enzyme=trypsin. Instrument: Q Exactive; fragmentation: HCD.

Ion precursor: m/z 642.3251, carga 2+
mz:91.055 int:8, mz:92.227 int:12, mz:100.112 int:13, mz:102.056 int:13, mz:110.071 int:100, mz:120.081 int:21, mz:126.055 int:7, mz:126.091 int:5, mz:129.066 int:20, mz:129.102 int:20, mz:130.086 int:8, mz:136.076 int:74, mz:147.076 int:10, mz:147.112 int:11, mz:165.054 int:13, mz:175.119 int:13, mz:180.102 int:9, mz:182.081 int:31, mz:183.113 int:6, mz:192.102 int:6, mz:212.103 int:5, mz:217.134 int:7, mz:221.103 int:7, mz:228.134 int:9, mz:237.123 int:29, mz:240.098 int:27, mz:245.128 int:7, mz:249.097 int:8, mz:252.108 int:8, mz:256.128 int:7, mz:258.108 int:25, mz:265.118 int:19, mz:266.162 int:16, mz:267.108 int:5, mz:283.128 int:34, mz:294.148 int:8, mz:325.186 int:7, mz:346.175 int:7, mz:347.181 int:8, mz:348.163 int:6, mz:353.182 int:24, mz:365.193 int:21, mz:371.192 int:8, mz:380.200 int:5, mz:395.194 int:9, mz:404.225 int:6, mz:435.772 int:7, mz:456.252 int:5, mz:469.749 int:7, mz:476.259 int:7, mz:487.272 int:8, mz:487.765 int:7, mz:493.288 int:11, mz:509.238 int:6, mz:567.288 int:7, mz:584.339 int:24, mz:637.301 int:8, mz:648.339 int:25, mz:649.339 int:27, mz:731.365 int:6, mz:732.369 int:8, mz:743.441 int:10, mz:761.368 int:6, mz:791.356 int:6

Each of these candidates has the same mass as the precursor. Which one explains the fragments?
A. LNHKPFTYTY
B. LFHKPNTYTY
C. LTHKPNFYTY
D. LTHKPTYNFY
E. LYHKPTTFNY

Select A (LNHKPFTYTY).

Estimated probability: 99%
Peak identities:
182.081	y1+
283.128	y2+
791.356	y6+
228.134	b2+
365.193	b3+
493.288	b4+
265.118	y2-H2O+
347.181	b3-H2O+
348.163	b3-NH3+
476.259	b4-NH3+
346.175	int. PFT
509.238	int. PFTY
110.071	immonium H
120.081	immonium F
136.076	immonium Y